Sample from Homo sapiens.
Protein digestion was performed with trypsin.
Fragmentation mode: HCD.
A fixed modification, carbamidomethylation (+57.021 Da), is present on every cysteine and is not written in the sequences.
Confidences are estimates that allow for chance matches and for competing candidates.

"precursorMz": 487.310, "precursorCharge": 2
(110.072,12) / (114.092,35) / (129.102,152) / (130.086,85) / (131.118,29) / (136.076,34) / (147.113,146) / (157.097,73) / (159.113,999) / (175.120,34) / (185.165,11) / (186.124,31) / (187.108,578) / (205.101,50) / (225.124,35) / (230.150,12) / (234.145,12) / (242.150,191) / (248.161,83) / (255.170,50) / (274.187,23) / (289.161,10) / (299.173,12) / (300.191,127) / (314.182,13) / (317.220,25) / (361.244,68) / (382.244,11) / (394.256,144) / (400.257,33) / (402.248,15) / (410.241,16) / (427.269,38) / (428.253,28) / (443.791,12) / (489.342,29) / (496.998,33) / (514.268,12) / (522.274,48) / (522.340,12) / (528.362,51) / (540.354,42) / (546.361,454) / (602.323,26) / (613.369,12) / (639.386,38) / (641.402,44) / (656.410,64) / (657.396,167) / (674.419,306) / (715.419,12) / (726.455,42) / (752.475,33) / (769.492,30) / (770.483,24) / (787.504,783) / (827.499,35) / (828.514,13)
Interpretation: SVLQGKLTK
Assignment confidence: highly likely, 90%
Modified residues: none | Calculated mass: 972.5968 Da | Share of listed intensity explained: 85% | Stretches of unproven order: none
Peak identities: 129.102 (y1-H2O); 130.086 (y1-NH3); 147.113 (y1); 159.113 (a2); 186.124 (int. GK); 187.108 (b2); 230.150 (y2-H2O); 242.150 (int. LQ); 248.161 (y2); 299.173 (int. LQG); 300.191 (b3); 314.182 (int. QGK); 361.244 (y3); 394.256 (y7++); 400.257 (a4); 410.241 (b4-H2O); 427.269 (int. LQGK); 428.253 (b4); 443.791 (y8++); 489.342 (y4); 546.361 (y5); 613.369 (b6); 656.410 (y6-H2O); 657.396 (y6-NH3); 674.419 (y6); 726.455 (b7); 769.492 (y7-H2O); 770.483 (y7-NH3); 787.504 (y7); 827.499 (b8)